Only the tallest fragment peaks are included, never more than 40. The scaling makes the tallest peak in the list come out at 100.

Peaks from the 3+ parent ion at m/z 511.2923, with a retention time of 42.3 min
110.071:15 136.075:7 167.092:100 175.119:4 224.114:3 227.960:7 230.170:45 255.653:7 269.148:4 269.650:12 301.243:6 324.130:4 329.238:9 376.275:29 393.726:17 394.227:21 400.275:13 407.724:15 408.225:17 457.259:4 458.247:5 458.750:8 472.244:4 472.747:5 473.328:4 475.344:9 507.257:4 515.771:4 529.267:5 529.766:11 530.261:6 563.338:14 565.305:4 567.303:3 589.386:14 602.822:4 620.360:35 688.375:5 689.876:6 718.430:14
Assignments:
110.071 → imm. H
136.075 → imm. Y
230.170 → whole tag
301.243 → a1
329.238 → b1
376.275 → y1
400.275 → b2
407.724 → b5++
472.244 → b6++
475.344 → y2
529.267 → b7++
563.338 → b3
589.386 → y3
620.360 → b4
718.430 → y4
Peptide call: (+229.16)-VAYGH(+57.02)ENVK(+229.16)
Reliability: 0.90
Mods: a TMT 6/10/11-plex tag on the N-terminus, carbamidomethylation on H5 and a TMT 6/10/11-plex tag on K9; Theoretical neutral mass: 1530.8560 Da; Bonds covered: 8 of 8; From protein: Voltage-dependent anion-selective channel (porin, Q94920); Species: Drosophila melanogaster

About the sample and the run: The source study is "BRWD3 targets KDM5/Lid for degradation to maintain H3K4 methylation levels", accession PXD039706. Sample: Drosophila melanogaster. The sample: material: embryos; time: 18-24 h after egg laying; extract: anti-HA immunoprecipitation; mixed conditions: BRWD3-HA IP and Oregon-R control IP, 3 replicates each. For digestion, trypsin was used. Precursors were fragmented using HCD; instrument: Orbitrap Fusion.